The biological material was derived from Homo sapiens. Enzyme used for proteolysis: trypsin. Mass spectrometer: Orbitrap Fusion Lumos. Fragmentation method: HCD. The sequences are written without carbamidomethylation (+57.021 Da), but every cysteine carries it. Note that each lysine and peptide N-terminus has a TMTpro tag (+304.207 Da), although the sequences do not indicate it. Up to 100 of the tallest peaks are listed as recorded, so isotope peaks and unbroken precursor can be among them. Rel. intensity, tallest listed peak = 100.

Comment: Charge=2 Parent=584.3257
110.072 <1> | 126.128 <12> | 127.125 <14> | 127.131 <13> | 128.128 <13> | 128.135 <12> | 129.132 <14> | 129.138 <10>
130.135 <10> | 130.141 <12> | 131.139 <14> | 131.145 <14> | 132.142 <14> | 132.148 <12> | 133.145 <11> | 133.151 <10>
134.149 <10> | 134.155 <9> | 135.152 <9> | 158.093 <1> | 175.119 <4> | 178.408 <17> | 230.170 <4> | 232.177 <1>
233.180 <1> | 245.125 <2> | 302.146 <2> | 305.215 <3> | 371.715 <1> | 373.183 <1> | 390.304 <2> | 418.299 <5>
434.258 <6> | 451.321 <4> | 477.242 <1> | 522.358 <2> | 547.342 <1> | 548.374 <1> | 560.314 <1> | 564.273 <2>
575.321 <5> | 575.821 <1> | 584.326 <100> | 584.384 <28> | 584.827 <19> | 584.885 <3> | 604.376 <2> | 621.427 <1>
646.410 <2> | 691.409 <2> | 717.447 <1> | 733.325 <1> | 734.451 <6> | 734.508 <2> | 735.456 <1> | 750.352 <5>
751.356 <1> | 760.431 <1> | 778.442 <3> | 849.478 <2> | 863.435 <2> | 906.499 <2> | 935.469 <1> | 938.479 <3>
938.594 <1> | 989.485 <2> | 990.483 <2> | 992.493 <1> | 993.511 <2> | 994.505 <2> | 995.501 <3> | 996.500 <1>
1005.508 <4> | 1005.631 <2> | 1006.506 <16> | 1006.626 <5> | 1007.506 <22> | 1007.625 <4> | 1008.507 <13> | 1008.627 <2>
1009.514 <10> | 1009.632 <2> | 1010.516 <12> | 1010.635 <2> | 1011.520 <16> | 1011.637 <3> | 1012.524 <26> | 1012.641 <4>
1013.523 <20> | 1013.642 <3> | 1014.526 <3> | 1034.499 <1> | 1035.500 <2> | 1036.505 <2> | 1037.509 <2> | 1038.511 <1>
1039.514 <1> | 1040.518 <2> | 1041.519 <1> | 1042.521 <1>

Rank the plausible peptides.
LWSSAGSR [almost certain]

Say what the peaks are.
126.128 (reporter ion) | 127.125 (reporter ion) | 127.131 (reporter ion) | 128.128 (reporter ion) | 128.135 (reporter ion) | 129.132 (reporter ion) | 129.138 (reporter ion) | 130.135 (reporter ion) | 130.141 (reporter ion) | 131.139 (reporter ion) | 131.145 (reporter ion) | 132.142 (reporter ion) | 132.148 (reporter ion) | 133.145 (reporter ion) | 133.151 (reporter ion) | 134.149 (reporter ion) | 134.155 (reporter ion) | 135.152 (reporter ion) | 158.093 (y1-NH3+) | 175.119 (y1+) | 245.125 (y2-NH3+) | 302.146 (y3-NH3+) | 305.215 (cleaved tag) | 373.183 (y4-NH3+) | 390.304 (a1+) | 418.299 (b1+) | 477.242 (y5+) | 564.273 (y6+) | 575.321 (precursor-H2O++) | 575.821 (precursor-H2O++ M+1) | 584.326 (precursor++) | 584.827 (precursor++ M+1) | 604.376 (b2+) | 691.409 (b3+) | 733.325 (y7-NH3+) | 750.352 (y7+) | 751.356 (y7+ M+1) | 760.431 (b4-H2O+) | 778.442 (b4+) | 849.478 (b5+) | 906.499 (b6+)

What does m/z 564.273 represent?
The ion y6+ gives the peak at m/z 564.273; it corresponds to the last 6 residues (SSAGSR), charge 1+.

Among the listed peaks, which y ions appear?
y1, y5, y6 and y7.

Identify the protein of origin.
Polyribonucleotide nucleotidyltransferase 1, mitochondrial (PNPT1, Q8TCS8), residues 38 to 45.

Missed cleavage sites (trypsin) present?
Zero missed sites.